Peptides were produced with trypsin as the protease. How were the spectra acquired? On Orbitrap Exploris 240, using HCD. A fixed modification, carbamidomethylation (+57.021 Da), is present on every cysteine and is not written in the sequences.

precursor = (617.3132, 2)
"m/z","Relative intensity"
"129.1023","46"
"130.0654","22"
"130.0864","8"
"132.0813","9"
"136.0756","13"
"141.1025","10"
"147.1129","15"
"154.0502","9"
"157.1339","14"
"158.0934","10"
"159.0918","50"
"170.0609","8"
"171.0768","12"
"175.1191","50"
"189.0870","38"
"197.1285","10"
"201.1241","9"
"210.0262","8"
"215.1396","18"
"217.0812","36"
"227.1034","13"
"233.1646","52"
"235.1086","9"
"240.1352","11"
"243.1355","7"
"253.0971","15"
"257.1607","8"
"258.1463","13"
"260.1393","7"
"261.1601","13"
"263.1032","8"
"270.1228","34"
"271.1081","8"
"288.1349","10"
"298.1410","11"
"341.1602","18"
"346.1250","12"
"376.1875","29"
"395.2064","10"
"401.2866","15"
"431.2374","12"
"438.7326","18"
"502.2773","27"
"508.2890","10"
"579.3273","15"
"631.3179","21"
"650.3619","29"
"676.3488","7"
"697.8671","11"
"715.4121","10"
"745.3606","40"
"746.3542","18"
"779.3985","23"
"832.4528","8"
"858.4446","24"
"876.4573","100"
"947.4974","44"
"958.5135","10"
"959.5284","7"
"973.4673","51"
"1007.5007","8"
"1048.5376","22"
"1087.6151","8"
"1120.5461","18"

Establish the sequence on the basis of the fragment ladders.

Precursor at m/z 617.3132 and 2+, hence neutral mass 1232.612 Da.

The y ladder begins at 19.018 (water plus a proton) and is read from the C-terminus:
y1 175.1191: +156.1013 = R
y ion 431.2374: +256.1183 = tentatively Q + Q
y ion 502.2773: +71.0399 = A
y ion 631.3179: +129.0406 = E
y ion 745.3606: +114.0427 = N
y ion 858.4446: +113.0840 = L/I
y ion 973.4673: +115.0227 = D
y ion 1120.5461: +147.0788 = F
Spacing between the final y ion and MH+: 113.07 = L/I

b series | from N-terminus | start H+ (1.007):
b2 261.1601: +260.1528 = a gap, perhaps F + L/I
b3 376.1875: +115.0274 = D

So far the sequence reads LFDLNEA<gap 256.1183>R, with masses in place of the unread parts. Mass does not tell L from I, so L stands for either.

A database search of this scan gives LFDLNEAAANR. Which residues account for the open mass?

256.1183: AAN, 256.117 by calculation
The peptide's calculated mass is 1232.615 Da.

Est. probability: 0.99
Peak assignments: 175.1191 y1 +R, 431.2374 y4 +AAN, 502.2773 y5 +A, 631.3179 y6 +E, 745.3606 y7 +N, 858.4446 y8 +L, 973.4673 y9 +D, 1120.5461 y10 +F, 261.1601 b2 +LF, 376.1875 b3 +D, 158.0934 y1-NH3, 233.1646 a2